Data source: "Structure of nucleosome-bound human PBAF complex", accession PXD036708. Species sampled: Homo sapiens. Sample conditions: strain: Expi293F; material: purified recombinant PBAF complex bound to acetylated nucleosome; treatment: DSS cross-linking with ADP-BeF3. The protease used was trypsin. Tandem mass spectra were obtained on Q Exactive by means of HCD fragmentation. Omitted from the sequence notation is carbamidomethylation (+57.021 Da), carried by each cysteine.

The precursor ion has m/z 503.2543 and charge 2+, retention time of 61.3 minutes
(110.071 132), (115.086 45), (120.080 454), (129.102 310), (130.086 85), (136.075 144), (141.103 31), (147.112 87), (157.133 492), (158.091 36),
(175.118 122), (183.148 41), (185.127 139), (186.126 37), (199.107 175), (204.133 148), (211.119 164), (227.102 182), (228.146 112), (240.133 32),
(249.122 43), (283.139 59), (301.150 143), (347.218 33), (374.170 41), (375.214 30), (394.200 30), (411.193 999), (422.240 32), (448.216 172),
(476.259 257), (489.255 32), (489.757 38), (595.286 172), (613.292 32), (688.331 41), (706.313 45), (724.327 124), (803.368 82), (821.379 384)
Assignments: no ion series assigned
Match: not identified
Neutral mass: 1004.494 Da